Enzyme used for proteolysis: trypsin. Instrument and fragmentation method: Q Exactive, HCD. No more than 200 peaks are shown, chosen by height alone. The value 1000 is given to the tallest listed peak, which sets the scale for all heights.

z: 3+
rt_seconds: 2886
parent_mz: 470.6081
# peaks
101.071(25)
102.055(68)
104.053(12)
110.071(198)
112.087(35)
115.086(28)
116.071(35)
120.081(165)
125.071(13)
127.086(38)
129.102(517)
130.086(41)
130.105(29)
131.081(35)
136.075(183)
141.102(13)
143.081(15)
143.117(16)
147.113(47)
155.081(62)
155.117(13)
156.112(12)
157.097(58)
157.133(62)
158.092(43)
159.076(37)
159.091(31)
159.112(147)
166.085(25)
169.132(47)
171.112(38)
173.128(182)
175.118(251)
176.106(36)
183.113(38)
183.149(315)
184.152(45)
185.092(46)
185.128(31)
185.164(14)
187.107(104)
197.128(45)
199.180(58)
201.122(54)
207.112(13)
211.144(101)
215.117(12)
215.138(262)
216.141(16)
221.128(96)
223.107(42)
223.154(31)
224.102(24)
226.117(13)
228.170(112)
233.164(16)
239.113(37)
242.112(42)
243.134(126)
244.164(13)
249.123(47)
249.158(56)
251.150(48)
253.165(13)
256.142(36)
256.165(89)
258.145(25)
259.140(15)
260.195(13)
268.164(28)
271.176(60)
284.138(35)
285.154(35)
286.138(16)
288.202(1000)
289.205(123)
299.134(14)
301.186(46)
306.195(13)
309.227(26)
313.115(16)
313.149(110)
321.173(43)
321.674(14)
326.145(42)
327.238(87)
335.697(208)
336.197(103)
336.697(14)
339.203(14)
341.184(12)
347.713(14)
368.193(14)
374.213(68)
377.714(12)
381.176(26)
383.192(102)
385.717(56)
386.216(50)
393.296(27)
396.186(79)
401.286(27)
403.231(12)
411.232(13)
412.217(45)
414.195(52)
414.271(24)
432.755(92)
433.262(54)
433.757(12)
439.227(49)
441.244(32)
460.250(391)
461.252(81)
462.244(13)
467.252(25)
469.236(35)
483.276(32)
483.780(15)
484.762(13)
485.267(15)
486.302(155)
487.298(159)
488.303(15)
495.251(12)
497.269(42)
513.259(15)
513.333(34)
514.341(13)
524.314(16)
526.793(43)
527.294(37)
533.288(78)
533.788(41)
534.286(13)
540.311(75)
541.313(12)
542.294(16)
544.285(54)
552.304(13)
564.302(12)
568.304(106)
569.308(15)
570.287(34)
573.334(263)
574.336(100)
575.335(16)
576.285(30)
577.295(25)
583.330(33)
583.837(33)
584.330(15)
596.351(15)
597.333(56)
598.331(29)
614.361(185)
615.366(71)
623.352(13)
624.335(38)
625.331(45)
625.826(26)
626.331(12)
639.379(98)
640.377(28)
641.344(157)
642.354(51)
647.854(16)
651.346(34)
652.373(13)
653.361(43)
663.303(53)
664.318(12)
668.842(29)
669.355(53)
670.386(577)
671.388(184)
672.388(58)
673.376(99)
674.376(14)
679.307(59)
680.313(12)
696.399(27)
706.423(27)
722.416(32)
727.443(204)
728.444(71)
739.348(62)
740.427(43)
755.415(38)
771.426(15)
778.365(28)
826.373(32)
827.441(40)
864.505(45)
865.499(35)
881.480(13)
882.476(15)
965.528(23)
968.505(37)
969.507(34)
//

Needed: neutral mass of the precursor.
1408.802 Da; that is (m/z − 1.00728) times 3.

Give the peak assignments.
175.118	y1+
288.202	y2+
403.231	y3+
460.250	y4+
573.334	y5+
670.386	y6+
335.697	y6++
771.426	y7+
542.294	y11++
228.170	b2+
327.238	b3+
256.165	b5++
639.379	b7+
740.427	b8+
158.092	y1-NH3+
271.176	y2-NH3+
652.373	y6-H2O+
653.361	y6-NH3+
881.480	y9-H2O+
441.244	y9-H2O++
968.505	y10-H2O+
484.762	y10-H2O++
533.288	y11-H2O++
211.144	b2-NH3+
309.227	b3-H2O+
155.117	b3-H2O++
722.416	b8-H2O+
224.102	internal-PSG-H2O
242.112	internal-PSG
268.164	internal-PIG
286.138	internal-IGD
313.149	internal-PSGA
341.184	internal-VPSG
383.192	internal-PIGD
414.195	internal-PSGAT
112.087	R-NH3 immonium
289.205	y2+ 13C
336.197	y6++ 13C
336.697	y6++ 13C2
461.252	y4+ 13C
485.267	y10-H2O++ 13C
533.788	y11-H2O++ 13C
534.286	y11-H2O++ 13C2
574.336	y5+ 13C
575.335	y5+ 13C2
640.377	b7+ 13C
671.388	y6+ 13C
672.388	y6+ 13C2
969.507	y10-H2O+ 13C

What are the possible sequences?
1. VKVPSGATPIGDLR: 0.99

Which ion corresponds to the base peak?
m/z 288.202: y2+, the last 2 residues (LR), charge 1+.

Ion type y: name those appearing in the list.
y1, y2, y3, y4, y5, y6, y7 and y11.

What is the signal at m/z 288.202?
m/z: 288.202 | Ion: y2+ | Description: the last 2 residues (LR), charge 1+